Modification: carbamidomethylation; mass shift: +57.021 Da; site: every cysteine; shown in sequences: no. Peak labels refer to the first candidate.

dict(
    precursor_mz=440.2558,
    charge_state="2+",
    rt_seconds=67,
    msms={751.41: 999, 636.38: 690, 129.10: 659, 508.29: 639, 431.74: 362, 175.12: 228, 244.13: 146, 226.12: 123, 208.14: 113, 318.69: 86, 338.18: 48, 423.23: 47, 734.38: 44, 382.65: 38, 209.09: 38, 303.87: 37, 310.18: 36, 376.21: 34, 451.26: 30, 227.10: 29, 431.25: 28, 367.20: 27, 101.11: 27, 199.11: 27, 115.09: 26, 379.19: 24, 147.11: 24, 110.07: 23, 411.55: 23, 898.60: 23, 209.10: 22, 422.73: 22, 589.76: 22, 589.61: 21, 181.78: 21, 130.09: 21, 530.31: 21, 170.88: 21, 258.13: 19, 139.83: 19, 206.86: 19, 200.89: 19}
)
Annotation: 175.12 is y1, 338.18 is y2, 451.26 is y3, 508.29 is y4, 636.38 is y5, 318.69 is y5^2, 751.41 is y6, 376.21 is y6^2, 244.13 is b2, 310.18 is y5-NH3^2, 734.38 is y6-NH3, 367.20 is y6-H2O^2, 226.12 is b2-H2O, 227.10 is b2-NH3, 101.11 is a1, 431.25 is prec-H2O^2, 431.74 is prec-NH3^2
Candidates:
#1 KDKGIYR (0.99)
PTMs: none
Elemental formula: C39H66N12O11
Monoisotopic mass: 878.4974 Da
Precursor error: -0.4 ppm
Cleavages seen: 6 of 6
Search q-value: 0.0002
From protein: Myomesin-3 (MYOM3, Q5VTT5)
Protein's organism: Homo sapiens
Order not shown by the fragments: none

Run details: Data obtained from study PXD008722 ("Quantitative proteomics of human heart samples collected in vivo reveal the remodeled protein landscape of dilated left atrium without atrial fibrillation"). Taxon: Homo sapiens. Sample conditions: material: right atrium biopsy; clinical group: mitral valve regurgitation; fraction: 12. The peptides come from proteins digested with trypsin. The fragmentation method was HCD, and the measurements were made on Q Exactive.